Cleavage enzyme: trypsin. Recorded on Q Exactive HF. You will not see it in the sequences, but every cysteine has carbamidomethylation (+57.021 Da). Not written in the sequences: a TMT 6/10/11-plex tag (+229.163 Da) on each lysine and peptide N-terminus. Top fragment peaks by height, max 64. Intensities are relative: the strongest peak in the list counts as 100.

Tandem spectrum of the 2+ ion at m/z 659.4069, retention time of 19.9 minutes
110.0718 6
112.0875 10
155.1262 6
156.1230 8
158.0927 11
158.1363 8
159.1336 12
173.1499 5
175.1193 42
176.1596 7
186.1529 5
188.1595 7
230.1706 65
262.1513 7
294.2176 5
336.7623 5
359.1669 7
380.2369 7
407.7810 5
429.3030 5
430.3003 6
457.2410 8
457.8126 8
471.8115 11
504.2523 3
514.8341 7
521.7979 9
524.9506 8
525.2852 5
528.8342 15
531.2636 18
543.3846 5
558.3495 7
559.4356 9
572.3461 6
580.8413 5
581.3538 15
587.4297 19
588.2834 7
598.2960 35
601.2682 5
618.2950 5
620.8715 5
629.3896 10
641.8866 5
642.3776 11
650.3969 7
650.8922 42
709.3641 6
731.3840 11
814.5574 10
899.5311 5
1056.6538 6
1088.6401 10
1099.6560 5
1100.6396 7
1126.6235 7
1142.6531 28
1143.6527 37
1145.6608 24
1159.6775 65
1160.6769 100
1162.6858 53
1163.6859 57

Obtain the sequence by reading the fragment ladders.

For the precursor at m/z 659.4069 in charge state 2+, the neutral mass is 1316.799 Da.

y-ion ladder, read starting at the C-terminus, from H2O plus a proton (19.018):
y1 175.1193: +156.1015 = R
y2 262.1513: +87.0320 = S
y4 504.2523: +242.1010 = possibly N + Q (order not shown)
y5 618.2950: +114.0427 = N
y6 731.3840: +113.0890 = L/I
Subtract the last y ion from the whole peptide (MH+): 586.42 = K(+229.16) with the terminal +229.16

b ladder as read from the N-terminus, with a proton (1.007) as the base:
b1 587.4297: +586.4224 = K(+229.16) with the terminal +229.16
b3 814.5574: +227.1277 = possibly A + R, or L/I + N, or Q + V (order not shown)
b5 1056.6538: +242.0964 = possibly N + Q (order not shown)
Interval from the last b ion to the full peptide (MH+ less H2O): 243.14 = possibly R + S (order not shown)

Reading, N- to C-terminus: KLN[242.0964 Da]SR (unresolved stretches are given as masses). Each L may be isoleucine.

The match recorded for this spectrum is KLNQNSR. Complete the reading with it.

Gap 242.0964 -> QN (242.102)
Calculated mass 1316.793 Da; observed 1316.799 Da.

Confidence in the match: 99%
Identified fragments:
y1 175.1193
y2 262.1513
y4 504.2523
y5 618.2950
y6 731.3840
b1 587.4297
b3 814.5574
b4^2 471.8115
b5 1056.6538
b5^2 528.8342
b6^2 572.3461
y1-NH3 158.0927
y3-NH3 359.1669
y5-NH3 601.2682
a1 559.4356
precursor-H2O^2 650.3969
precursor-NH3^2 650.8922
Imm-R-NH3 112.0875
tag ion 230.1706